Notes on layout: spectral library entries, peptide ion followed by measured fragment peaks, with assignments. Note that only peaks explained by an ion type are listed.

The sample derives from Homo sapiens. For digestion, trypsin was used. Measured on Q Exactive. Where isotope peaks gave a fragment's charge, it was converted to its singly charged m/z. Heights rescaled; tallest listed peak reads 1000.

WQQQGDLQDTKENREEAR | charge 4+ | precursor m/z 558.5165
159.0914   1000 [W immonium]
175.1190   137 [y1]
246.1557   377 [y2]
257.1242   65 [int. QQ]
298.1189   239 [b2-NH3]
315.1443   173 [b2]
378.1902   33 [y9 3+]
452.2182   105 [y7 2+]
774.3831   138 [y6]
822.3871   30 [y14-NH3 2+]
1031.5236   107 [y8]
1132.5691   483 [y9]
1230.5739   77 [y10-NH3]
1247.5959   616 [y10]
1358.6277   255 [y11-NH3]
1375.6530   463 [y11]
1488.7415   438 [y12]
1603.7635   113 [y13]
1660.7841   362 [y14]
1770.8344   269 [y15-H2O]
1771.8123   71 [y15-NH3]
1898.8903   410 [y16-H2O]
2027.9395   235 [y17-NH3]
Probability correct: 99%